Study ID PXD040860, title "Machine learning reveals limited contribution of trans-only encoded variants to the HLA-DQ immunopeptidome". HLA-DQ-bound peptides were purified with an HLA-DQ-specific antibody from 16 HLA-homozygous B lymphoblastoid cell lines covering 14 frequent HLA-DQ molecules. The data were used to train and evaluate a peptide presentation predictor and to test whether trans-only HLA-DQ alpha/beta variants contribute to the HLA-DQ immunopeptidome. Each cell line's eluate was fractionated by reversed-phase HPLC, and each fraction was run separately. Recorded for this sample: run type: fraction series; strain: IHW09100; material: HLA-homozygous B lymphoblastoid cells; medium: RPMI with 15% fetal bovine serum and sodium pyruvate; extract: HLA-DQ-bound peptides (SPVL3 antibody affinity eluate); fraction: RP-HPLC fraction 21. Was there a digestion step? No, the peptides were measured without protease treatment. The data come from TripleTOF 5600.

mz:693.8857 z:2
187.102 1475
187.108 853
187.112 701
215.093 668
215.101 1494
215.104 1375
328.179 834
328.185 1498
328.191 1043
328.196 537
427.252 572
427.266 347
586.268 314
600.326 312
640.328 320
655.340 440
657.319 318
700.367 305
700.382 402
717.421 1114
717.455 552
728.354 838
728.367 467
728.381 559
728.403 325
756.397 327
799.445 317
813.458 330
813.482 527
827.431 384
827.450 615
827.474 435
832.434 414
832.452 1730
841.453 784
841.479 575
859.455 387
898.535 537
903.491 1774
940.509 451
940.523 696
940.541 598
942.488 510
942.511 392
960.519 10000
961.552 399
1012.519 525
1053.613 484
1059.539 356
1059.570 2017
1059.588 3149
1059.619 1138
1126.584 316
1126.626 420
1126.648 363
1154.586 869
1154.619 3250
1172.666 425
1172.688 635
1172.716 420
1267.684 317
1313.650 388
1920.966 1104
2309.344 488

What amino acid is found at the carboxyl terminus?
The residue is threonine (T).

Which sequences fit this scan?
DVLVGADSVRAAIT (0.99)

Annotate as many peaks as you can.
960.519 (y10); 1154.619 (b12); 1059.588 (y11); 903.491 (y9); 832.452 (y8); 328.185 (b3); 215.104 (b2); 717.421 (y7); 187.108 (a2); 427.252 (b4); 1012.519 (b10); 1172.666 (y12); 1126.626 (a12); 700.382 (y7-NH3); 942.511 (y10-H2O); 1267.684 (b13)

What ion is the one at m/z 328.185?
m/z 328.185: b3, the first 3 residues (DVL), charge 1+.

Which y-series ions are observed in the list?
y7, y8, y9, y10, y11 and y12.